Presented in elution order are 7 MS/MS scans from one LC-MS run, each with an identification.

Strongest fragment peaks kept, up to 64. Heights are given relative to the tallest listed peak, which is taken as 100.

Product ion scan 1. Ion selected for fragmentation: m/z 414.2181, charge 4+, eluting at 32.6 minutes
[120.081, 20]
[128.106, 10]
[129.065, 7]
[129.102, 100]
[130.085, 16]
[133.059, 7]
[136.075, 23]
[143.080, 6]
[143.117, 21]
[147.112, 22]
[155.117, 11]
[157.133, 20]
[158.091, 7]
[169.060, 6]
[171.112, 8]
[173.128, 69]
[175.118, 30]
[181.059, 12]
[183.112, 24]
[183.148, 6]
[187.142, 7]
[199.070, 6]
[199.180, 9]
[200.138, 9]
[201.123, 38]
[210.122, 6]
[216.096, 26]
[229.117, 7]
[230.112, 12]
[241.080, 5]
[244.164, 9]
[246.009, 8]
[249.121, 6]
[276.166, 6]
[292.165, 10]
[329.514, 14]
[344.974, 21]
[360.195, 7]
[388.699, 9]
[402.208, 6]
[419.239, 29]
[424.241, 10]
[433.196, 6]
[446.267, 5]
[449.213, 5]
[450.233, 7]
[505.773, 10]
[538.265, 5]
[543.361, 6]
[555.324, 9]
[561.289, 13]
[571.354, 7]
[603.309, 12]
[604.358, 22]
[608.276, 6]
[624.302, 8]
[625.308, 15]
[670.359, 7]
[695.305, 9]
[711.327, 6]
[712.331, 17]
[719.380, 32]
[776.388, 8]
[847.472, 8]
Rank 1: SQVTVEYKN(deam)GKPFR
How sure: 0.99
Alternatives: none found
Modified residues: deamidation on N9 | Explained intensity: 29%
Peak assignments:
[120.081, 20] = F immonium
[128.106, 10] = unassigned
[129.065, 7] = unassigned
[129.102, 100] = unassigned
[130.085, 16] = unassigned
[133.059, 7] = unassigned
[136.075, 23] = Y immonium
[143.080, 6] = unassigned
[143.117, 21] = unassigned
[147.112, 22] = unassigned
[155.117, 11] = unassigned
[157.133, 20] = unassigned
[158.091, 7] = y1-NH3
[169.060, 6] = unassigned
[171.112, 8] = unassigned
[173.128, 69] = unassigned
[175.118, 30] = y1
[181.059, 12] = unassigned
[183.112, 24] = unassigned
[183.148, 6] = unassigned
[187.142, 7] = unassigned
[199.070, 6] = b2-NH3
[199.180, 9] = unassigned
[200.138, 9] = unassigned
[201.123, 38] = unassigned
[210.122, 6] = y3^2
[216.096, 26] = b2
[229.117, 7] = unassigned
[230.112, 12] = unassigned
[241.080, 5] = unassigned
[244.164, 9] = unassigned
[246.009, 8] = unassigned
[249.121, 6] = unassigned
[276.166, 6] = unassigned
[292.165, 10] = unassigned
[329.514, 14] = unassigned
[344.974, 21] = unassigned
[360.195, 7] = y6^2
[388.699, 9] = unassigned
[402.208, 6] = y3-NH3
[419.239, 29] = y3
[424.241, 10] = y7^2
[433.196, 6] = unassigned
[446.267, 5] = unassigned
[449.213, 5] = unassigned
[450.233, 7] = unassigned
[505.773, 10] = y8^2
[538.265, 5] = unassigned
[543.361, 6] = unassigned
[555.324, 9] = unassigned
[561.289, 13] = y9-H2O^2
[571.354, 7] = unassigned
[603.309, 12] = unassigned
[604.358, 22] = y5
[608.276, 6] = unassigned
[624.302, 8] = unassigned
[625.308, 15] = unassigned
[670.359, 7] = y11^2
[695.305, 9] = unassigned
[711.327, 6] = unassigned
[712.331, 17] = unassigned
[719.380, 32] = y6
[776.388, 8] = unassigned
[847.472, 8] = y7

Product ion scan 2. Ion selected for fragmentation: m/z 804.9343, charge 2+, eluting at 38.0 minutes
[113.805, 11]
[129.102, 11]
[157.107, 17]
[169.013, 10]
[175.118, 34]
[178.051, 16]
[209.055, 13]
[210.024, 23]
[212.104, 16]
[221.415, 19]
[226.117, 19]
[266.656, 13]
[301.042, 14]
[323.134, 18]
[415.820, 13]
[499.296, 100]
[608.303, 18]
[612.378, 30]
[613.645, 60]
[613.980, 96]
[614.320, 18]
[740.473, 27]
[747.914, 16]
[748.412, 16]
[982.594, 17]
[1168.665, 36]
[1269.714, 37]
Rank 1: NPQTGEEIKIPAK(fo)R
How sure: 0.85
Alternatives: none found
Modified residues: formylation on K13 | Explained intensity: 53%
Peak assignments:
[113.805, 11] = unassigned
[129.102, 11] = unassigned
[157.107, 17] = y1-H2O
[169.013, 10] = unassigned
[175.118, 34] = y1
[178.051, 16] = unassigned
[209.055, 13] = unassigned
[210.024, 23] = unassigned
[212.104, 16] = b2
[221.415, 19] = unassigned
[226.117, 19] = internal-PQ
[266.656, 13] = unassigned
[301.042, 14] = unassigned
[323.134, 18] = b3-NH3
[415.820, 13] = unassigned
[499.296, 100] = y4
[608.303, 18] = unassigned
[612.378, 30] = y5
[613.645, 60] = unassigned
[613.980, 96] = unassigned
[614.320, 18] = unassigned
[740.473, 27] = y6
[747.914, 16] = y13^2
[748.412, 16] = y13^2 iso1
[982.594, 17] = y8
[1168.665, 36] = y10
[1269.714, 37] = y11

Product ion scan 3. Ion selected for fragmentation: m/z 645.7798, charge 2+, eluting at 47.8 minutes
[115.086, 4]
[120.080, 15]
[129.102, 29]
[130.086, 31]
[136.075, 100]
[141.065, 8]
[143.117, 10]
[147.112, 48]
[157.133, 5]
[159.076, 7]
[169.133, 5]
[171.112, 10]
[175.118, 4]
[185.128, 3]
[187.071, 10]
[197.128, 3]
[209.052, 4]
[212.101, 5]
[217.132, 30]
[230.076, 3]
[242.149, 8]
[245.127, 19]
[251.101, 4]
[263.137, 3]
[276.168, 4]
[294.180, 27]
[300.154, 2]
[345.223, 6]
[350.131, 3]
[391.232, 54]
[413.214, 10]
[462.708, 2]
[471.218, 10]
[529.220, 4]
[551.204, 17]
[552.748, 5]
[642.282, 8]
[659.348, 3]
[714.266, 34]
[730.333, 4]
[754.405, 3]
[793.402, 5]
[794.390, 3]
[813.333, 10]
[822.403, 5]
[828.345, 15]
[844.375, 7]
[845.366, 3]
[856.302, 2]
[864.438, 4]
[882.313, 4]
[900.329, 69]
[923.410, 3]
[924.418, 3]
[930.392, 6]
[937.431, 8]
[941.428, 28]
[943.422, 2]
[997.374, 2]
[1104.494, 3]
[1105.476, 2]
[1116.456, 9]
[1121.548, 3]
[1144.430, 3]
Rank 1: ADYPNTTDPFK, carrying a sodium ion in place of a proton (+21.982 Da) at an undetermined site
How sure: 0.90
Alternatives: none found
Peak assignments:
[115.086, 4] = unassigned
[120.080, 15] = F immonium
[129.102, 29] = y1-H2O
[130.086, 31] = y1-NH3
[136.075, 100] = Y immonium
[141.065, 8] = unassigned
[143.117, 10] = unassigned
[147.112, 48] = y1
[157.133, 5] = unassigned
[159.076, 7] = a2
[169.133, 5] = unassigned
[171.112, 10] = unassigned
[175.118, 4] = unassigned
[185.128, 3] = unassigned
[187.071, 10] = b2
[197.128, 3] = unassigned
[209.052, 4] = unassigned
[212.101, 5] = internal-PN
[217.132, 30] = internal-PF-CO
[230.076, 3] = unassigned
[242.149, 8] = unassigned
[245.127, 19] = internal-PF
[251.101, 4] = unassigned
[263.137, 3] = unassigned
[276.168, 4] = y2-H2O
[294.180, 27] = y2
[300.154, 2] = unassigned
[345.223, 6] = unassigned
[350.131, 3] = b3
[391.232, 54] = y3
[413.214, 10] = unassigned
[462.708, 2] = y8-NH3^2
[471.218, 10] = y8^2
[529.220, 4] = unassigned
[551.204, 17] = internal-PNTTD(na)
[552.748, 5] = y9^2
[642.282, 8] = unassigned
[659.348, 3] = unassigned
[714.266, 34] = unassigned
[730.333, 4] = y6
[754.405, 3] = unassigned
[793.402, 5] = unassigned
[794.390, 3] = unassigned
[813.333, 10] = unassigned
[822.403, 5] = unassigned
[828.345, 15] = unassigned
[844.375, 7] = y7
[845.366, 3] = unassigned
[856.302, 2] = unassigned
[864.438, 4] = unassigned
[882.313, 4] = b8-H2O
[900.329, 69] = b8
[923.410, 3] = y8-H2O
[924.418, 3] = y8-H2O iso1
[930.392, 6] = unassigned
[937.431, 8] = unassigned
[941.428, 28] = y8
[943.422, 2] = unassigned
[997.374, 2] = b9
[1104.494, 3] = y9
[1105.476, 2] = unassigned
[1116.456, 9] = unassigned
[1121.548, 3] = unassigned
[1144.430, 3] = unassigned

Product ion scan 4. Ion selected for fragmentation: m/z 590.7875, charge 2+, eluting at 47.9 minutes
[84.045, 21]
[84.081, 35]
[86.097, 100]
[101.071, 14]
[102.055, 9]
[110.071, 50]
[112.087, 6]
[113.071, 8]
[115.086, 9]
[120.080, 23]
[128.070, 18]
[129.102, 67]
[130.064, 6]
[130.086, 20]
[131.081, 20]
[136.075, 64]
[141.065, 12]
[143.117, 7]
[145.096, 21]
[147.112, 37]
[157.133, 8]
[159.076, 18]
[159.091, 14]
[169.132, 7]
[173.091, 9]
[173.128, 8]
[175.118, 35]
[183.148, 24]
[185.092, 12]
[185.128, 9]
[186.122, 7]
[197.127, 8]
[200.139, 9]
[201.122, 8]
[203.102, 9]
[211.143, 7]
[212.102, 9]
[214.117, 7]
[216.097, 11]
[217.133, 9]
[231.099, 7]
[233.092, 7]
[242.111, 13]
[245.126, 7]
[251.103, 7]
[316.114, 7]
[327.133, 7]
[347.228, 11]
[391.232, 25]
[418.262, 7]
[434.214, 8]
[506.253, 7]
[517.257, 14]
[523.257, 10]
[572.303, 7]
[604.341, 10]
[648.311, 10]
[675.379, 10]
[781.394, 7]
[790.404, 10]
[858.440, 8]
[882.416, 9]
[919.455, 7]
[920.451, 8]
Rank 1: ASTEDAWASLK via the M+2 peak
How sure: 0.99
Alternatives: none found
Modified residues: none | Explained intensity: 44%
Peak assignments:
[84.045, 21] = E-H2O immonium
[84.081, 35] = K-NH3 immonium
[86.097, 100] = L/I immonium
[101.071, 14] = unassigned
[102.055, 9] = E immonium
[110.071, 50] = unassigned
[112.087, 6] = unassigned
[113.071, 8] = unassigned
[115.086, 9] = unassigned
[120.080, 23] = unassigned
[128.070, 18] = unassigned
[129.102, 67] = y1-H2O
[130.064, 6] = unassigned
[130.086, 20] = y1-NH3
[131.081, 20] = a2
[136.075, 64] = unassigned
[141.065, 12] = b2-H2O
[143.117, 7] = unassigned
[145.096, 21] = unassigned
[147.112, 37] = y1
[157.133, 8] = unassigned
[159.076, 18] = b2
[159.091, 14] = W immonium
[169.132, 7] = unassigned
[173.091, 9] = unassigned
[173.128, 8] = unassigned
[175.118, 35] = unassigned
[183.148, 24] = unassigned
[185.092, 12] = unassigned
[185.128, 9] = unassigned
[186.122, 7] = unassigned
[197.127, 8] = unassigned
[200.139, 9] = unassigned
[201.122, 8] = unassigned
[203.102, 9] = unassigned
[211.143, 7] = unassigned
[212.102, 9] = unassigned
[214.117, 7] = unassigned
[216.097, 11] = unassigned
[217.133, 9] = unassigned
[231.099, 7] = unassigned
[233.092, 7] = unassigned
[242.111, 13] = b3-H2O
[245.126, 7] = unassigned
[251.103, 7] = unassigned
[316.114, 7] = internal-EDA
[327.133, 7] = unassigned
[347.228, 11] = y3
[391.232, 25] = unassigned
[418.262, 7] = y4
[434.214, 8] = unassigned
[506.253, 7] = unassigned
[517.257, 14] = unassigned
[523.257, 10] = unassigned
[572.303, 7] = unassigned
[604.341, 10] = y5
[648.311, 10] = unassigned
[675.379, 10] = y6
[781.394, 7] = unassigned
[790.404, 10] = y7
[858.440, 8] = unassigned
[882.416, 9] = unassigned
[919.455, 7] = y8
[920.451, 8] = y8 iso1

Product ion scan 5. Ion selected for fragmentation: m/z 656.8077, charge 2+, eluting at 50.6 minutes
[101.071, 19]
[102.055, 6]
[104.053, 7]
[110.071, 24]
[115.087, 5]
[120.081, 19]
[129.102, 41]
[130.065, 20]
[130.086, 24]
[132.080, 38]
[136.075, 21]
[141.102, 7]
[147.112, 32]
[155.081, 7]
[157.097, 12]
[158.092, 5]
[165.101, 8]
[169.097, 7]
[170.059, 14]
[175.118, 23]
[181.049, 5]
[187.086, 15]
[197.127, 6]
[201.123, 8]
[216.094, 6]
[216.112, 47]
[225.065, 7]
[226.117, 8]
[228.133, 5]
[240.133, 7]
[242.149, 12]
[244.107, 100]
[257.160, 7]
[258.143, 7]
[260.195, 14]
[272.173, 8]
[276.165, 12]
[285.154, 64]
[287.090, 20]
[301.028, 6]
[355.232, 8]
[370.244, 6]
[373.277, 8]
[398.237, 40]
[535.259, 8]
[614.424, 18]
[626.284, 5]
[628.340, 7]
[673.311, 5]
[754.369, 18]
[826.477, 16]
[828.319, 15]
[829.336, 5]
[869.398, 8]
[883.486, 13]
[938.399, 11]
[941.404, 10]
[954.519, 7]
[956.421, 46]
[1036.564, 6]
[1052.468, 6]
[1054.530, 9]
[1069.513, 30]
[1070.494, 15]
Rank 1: GWISDINETQK plus a sodium ion in place of a proton (+21.982 Da), site not determined
How sure: 0.90
Alternatives: none found
Peak assignments:
[101.071, 19] = Q immonium
[102.055, 6] = unassigned
[104.053, 7] = unassigned
[110.071, 24] = unassigned
[115.087, 5] = unassigned
[120.081, 19] = unassigned
[129.102, 41] = y1-H2O
[130.065, 20] = unassigned
[130.086, 24] = y1-NH3
[132.080, 38] = unassigned
[136.075, 21] = unassigned
[141.102, 7] = unassigned
[147.112, 32] = y1
[155.081, 7] = unassigned
[157.097, 12] = unassigned
[158.092, 5] = unassigned
[165.101, 8] = unassigned
[169.097, 7] = unassigned
[170.059, 14] = unassigned
[175.118, 23] = unassigned
[181.049, 5] = unassigned
[187.086, 15] = unassigned
[197.127, 6] = unassigned
[201.123, 8] = unassigned
[216.094, 6] = unassigned
[216.112, 47] = a2
[225.065, 7] = unassigned
[226.117, 8] = unassigned
[228.133, 5] = unassigned
[240.133, 7] = unassigned
[242.149, 12] = unassigned
[244.107, 100] = b2
[257.160, 7] = y2-H2O
[258.143, 7] = y2-NH3
[260.195, 14] = unassigned
[272.173, 8] = unassigned
[276.165, 12] = unassigned
[285.154, 64] = unassigned
[287.090, 20] = unassigned
[301.028, 6] = unassigned
[355.232, 8] = unassigned
[370.244, 6] = unassigned
[373.277, 8] = unassigned
[398.237, 40] = unassigned
[535.259, 8] = y9^2
[614.424, 18] = unassigned
[626.284, 5] = unassigned
[628.340, 7] = unassigned
[673.311, 5] = unassigned
[754.369, 18] = y6
[826.477, 16] = unassigned
[828.319, 15] = unassigned
[829.336, 5] = unassigned
[869.398, 8] = y7
[883.486, 13] = unassigned
[938.399, 11] = unassigned
[941.404, 10] = unassigned
[954.519, 7] = unassigned
[956.421, 46] = y8
[1036.564, 6] = unassigned
[1052.468, 6] = unassigned
[1054.530, 9] = unassigned
[1069.513, 30] = y9
[1070.494, 15] = unassigned

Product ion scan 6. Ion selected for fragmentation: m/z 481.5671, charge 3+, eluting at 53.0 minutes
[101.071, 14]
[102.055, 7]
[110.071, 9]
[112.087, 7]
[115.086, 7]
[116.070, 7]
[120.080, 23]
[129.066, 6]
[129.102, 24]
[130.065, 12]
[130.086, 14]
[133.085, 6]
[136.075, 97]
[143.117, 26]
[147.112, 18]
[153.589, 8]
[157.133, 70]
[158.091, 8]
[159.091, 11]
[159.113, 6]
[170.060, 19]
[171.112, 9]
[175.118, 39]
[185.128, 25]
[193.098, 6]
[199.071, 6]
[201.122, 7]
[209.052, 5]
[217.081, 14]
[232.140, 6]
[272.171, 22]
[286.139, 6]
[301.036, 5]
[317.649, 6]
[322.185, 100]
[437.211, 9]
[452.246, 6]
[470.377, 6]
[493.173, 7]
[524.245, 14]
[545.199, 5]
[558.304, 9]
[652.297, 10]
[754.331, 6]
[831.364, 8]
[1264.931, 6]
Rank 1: AIAVDTGYQSN(deam)FR
How sure: 0.99
Alternatives: none found
Modified residues: deamidation on N11 | Explained intensity: 66%
Peak assignments:
[101.071, 14] = Q immonium
[102.055, 7] = unassigned
[110.071, 9] = unassigned
[112.087, 7] = R-NH3 immonium
[115.086, 7] = unassigned
[116.070, 7] = unassigned
[120.080, 23] = F immonium
[129.066, 6] = unassigned
[129.102, 24] = unassigned
[130.065, 12] = unassigned
[130.086, 14] = unassigned
[133.085, 6] = unassigned
[136.075, 97] = Y immonium
[143.117, 26] = internal-AV-CO
[147.112, 18] = unassigned
[153.589, 8] = unassigned
[157.133, 70] = a2
[158.091, 8] = y1-NH3
[159.091, 11] = unassigned
[159.113, 6] = unassigned
[170.060, 19] = unassigned
[171.112, 9] = internal-AV
[175.118, 39] = y1
[185.128, 25] = b2
[193.098, 6] = unassigned
[199.071, 6] = internal-DT-H2O
[201.122, 7] = unassigned
[209.052, 5] = unassigned
[217.081, 14] = internal-DT
[232.140, 6] = unassigned
[272.171, 22] = unassigned
[286.139, 6] = internal-AVD
[301.036, 5] = unassigned
[317.649, 6] = y5-H2O^2
[322.185, 100] = y2
[437.211, 9] = y3
[452.246, 6] = b5-H2O
[470.377, 6] = unassigned
[493.173, 7] = unassigned
[524.245, 14] = y4
[545.199, 5] = unassigned
[558.304, 9] = unassigned
[652.297, 10] = y5
[754.331, 6] = unassigned
[831.364, 8] = unassigned
[1264.931, 6] = unassigned

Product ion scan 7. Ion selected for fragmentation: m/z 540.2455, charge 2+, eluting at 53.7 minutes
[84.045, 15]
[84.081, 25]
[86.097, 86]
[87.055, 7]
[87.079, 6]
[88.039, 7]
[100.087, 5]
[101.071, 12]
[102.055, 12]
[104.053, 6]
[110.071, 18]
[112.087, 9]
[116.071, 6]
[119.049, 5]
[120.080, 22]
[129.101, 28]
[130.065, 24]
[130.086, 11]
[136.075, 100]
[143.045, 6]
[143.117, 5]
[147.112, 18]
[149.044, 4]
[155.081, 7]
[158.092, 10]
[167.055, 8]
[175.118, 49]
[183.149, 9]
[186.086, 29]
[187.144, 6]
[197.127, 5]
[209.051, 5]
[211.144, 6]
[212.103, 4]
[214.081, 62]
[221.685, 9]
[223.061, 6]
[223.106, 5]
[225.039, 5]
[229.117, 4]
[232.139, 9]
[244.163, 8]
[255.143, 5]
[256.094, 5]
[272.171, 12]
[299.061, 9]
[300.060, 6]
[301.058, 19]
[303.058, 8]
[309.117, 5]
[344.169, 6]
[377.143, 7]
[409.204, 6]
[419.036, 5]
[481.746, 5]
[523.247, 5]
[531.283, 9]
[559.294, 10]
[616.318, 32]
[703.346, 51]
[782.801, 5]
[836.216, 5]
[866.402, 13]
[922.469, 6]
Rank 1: (fo)-GGAYSGPTWR
How sure: 0.85
Alternatives: none found
Modified residues: formylation on the N-terminus | Explained intensity: 43%
Peak assignments:
[84.045, 15] = unassigned
[84.081, 25] = unassigned
[86.097, 86] = unassigned
[87.055, 7] = unassigned
[87.079, 6] = unassigned
[88.039, 7] = unassigned
[100.087, 5] = unassigned
[101.071, 12] = unassigned
[102.055, 12] = unassigned
[104.053, 6] = unassigned
[110.071, 18] = unassigned
[112.087, 9] = R-NH3 immonium
[116.071, 6] = unassigned
[119.049, 5] = unassigned
[120.080, 22] = unassigned
[129.101, 28] = unassigned
[130.065, 24] = unassigned
[130.086, 11] = unassigned
[136.075, 100] = Y immonium
[143.045, 6] = b2
[143.117, 5] = unassigned
[147.112, 18] = unassigned
[149.044, 4] = unassigned
[155.081, 7] = internal-GP
[158.092, 10] = y1-NH3
[167.055, 8] = unassigned
[175.118, 49] = y1
[183.149, 9] = unassigned
[186.086, 29] = a3
[187.144, 6] = unassigned
[197.127, 5] = unassigned
[209.051, 5] = unassigned
[211.144, 6] = unassigned
[212.103, 4] = unassigned
[214.081, 62] = b3
[221.685, 9] = unassigned
[223.061, 6] = unassigned
[223.106, 5] = unassigned
[225.039, 5] = unassigned
[229.117, 4] = unassigned
[232.139, 9] = unassigned
[244.163, 8] = unassigned
[255.143, 5] = unassigned
[256.094, 5] = unassigned
[272.171, 12] = unassigned
[299.061, 9] = unassigned
[300.060, 6] = unassigned
[301.058, 19] = unassigned
[303.058, 8] = unassigned
[309.117, 5] = unassigned
[344.169, 6] = y2-NH3
[377.143, 7] = b4
[409.204, 6] = unassigned
[419.036, 5] = unassigned
[481.746, 5] = unassigned
[523.247, 5] = unassigned
[531.283, 9] = unassigned
[559.294, 10] = y4
[616.318, 32] = y5
[703.346, 51] = y6
[782.801, 5] = unassigned
[836.216, 5] = unassigned
[866.402, 13] = y7
[922.469, 6] = unassigned

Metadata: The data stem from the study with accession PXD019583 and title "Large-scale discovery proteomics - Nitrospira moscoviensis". Biological source: Nitrospira moscoviensis. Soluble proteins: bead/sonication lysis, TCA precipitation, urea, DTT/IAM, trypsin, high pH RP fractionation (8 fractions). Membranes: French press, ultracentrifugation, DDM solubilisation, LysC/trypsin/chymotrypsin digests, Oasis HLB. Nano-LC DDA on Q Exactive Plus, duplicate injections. Sample conditions: run type: fraction series; strain: M-1; genome: NZ_CP011801.1; material: cells; medium: NOB mineral salts medium with nitrite; setting: membrane bioreactor, steady state; extract: soluble protein fraction, high pH reversed-phase fractionated; fraction: high pH fraction 3. Proteins were proteolysed with trypsin.